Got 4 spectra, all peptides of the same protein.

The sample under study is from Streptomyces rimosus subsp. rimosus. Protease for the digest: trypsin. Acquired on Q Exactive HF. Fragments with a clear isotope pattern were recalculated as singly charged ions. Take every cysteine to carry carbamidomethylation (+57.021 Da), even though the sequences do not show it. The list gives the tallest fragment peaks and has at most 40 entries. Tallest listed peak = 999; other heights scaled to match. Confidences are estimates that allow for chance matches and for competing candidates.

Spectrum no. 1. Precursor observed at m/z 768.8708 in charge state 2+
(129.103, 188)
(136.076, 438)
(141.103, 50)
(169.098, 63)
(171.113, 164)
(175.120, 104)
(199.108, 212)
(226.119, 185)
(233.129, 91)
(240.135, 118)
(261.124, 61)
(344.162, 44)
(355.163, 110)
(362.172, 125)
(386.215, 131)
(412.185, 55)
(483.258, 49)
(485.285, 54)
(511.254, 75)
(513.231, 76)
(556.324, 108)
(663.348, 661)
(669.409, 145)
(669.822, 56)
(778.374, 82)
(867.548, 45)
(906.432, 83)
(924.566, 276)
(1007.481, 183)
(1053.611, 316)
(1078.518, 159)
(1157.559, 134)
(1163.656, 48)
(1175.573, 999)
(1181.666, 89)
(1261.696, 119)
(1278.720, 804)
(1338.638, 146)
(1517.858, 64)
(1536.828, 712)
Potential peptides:
1. TPYPATQDPVYER | 99%
Fragment ions:
  136.076 Imm-Y
  141.103 internal PA-CO
  169.098 internal PA
  171.113 a2
  175.120 y1
  199.108 b2
  233.129 internal PY-CO
  261.124 internal PY
  344.162 b3-H2O
  362.172 b3
  513.231 internal PATQD
  663.348 y5
  669.822 y11(2+)
  778.374 y6
  906.432 y7
  1007.481 y8
  1078.518 y9
  1157.559 y10-H2O
  1175.573 y10
  1338.638 y11

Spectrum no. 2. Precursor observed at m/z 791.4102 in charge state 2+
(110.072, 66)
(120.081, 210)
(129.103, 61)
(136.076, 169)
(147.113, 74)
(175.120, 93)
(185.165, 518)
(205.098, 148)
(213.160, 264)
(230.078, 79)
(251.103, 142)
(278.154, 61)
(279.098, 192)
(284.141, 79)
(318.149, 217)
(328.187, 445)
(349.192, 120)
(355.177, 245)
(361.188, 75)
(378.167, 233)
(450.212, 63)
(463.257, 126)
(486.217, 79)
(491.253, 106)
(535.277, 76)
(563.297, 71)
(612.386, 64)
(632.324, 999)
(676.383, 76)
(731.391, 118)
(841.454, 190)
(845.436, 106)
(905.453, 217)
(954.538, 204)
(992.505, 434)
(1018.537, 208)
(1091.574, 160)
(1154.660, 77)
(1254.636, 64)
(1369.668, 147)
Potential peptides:
1. LVDYVFNVPWAMK | 99%
Fragment ions:
  120.081 Imm-F
  129.103 y1-H2O
  136.076 Imm-Y
  147.113 y1
  185.165 a2
  213.160 b2
  251.103 internal DY-CO
  278.154 y2
  279.098 internal DY
  284.141 internal PW
  328.187 b3
  349.192 y3
  355.177 internal PWA
  361.188 internal VFN
  378.167 internal VDY
  463.257 a4
  486.217 internal PWAM
  491.253 b4
  535.277 y4
  632.324 y5
  731.391 y6
  845.436 y7
  992.505 y8
  1091.574 y9
  1254.636 y10
  1369.668 y11

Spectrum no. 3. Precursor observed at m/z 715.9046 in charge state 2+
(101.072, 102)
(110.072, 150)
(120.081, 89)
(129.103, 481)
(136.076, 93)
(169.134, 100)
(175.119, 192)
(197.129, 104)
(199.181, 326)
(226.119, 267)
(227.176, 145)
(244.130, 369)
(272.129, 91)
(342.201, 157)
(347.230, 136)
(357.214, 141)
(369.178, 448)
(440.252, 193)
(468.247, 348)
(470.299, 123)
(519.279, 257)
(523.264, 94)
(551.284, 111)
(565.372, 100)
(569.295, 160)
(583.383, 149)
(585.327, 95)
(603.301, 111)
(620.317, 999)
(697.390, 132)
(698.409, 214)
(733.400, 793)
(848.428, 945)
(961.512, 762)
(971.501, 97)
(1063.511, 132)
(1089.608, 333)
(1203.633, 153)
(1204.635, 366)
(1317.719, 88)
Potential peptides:
1. LLDKLDLPGYQR | 99%
Fragment ions:
  101.072 Imm-Q
  136.076 Imm-Y
  175.119 y1
  199.181 a2
  227.176 b2
  244.130 internal DK
  342.201 b3
  357.214 internal LDK
  470.299 b4
  523.264 y4
  565.372 b5-H2O
  583.383 b5
  620.317 y5
  698.409 b6
  733.400 y6
  848.428 y7
  961.512 y8
  1089.608 y9
  1204.635 y10
  1317.719 y11

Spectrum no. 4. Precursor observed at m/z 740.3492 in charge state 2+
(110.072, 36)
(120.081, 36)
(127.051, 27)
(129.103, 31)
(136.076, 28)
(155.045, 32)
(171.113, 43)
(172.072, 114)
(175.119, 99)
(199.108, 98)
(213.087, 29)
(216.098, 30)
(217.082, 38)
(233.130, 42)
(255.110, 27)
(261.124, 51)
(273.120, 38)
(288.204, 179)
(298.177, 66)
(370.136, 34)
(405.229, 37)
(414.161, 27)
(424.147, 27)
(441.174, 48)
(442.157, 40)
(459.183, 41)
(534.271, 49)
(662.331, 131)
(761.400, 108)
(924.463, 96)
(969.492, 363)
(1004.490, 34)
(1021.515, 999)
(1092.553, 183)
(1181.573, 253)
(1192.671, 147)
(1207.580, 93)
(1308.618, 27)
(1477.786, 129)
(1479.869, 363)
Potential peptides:
1. GNTDAPYVQEMVR | 99%
Fragment ions:
  136.076 Imm-Y
  155.045 b2-NH3
  172.072 b2
  175.119 y1
  216.098 internal NT
  217.082 internal TD
  233.130 internal PY-CO
  255.110 b3-H2O
  261.124 internal PY
  273.120 b3
  370.136 b4-H2O
  405.229 y3
  441.174 b5-H2O
  442.157 b5-NH3
  459.183 b5
  534.271 y4
  662.331 y5
  761.400 y6
  924.463 y7
  1004.490 y8-NH3
  1021.515 y8
  1092.553 y9
  1207.580 y10
  1308.618 y11

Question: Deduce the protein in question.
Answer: asparagine synthase (glutamine-hydrolyzing) (asnO2, A0ABY3YU25).

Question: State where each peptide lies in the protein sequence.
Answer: GNTDAPYVQEMVR (305-317), LLDKLDLPGYQR (422-433), LVDYVFNVPWAMK (495-507), TPYPATQDPVYER (535-547).

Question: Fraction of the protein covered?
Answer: The covered part amounts to 51 of 612 residues (8%).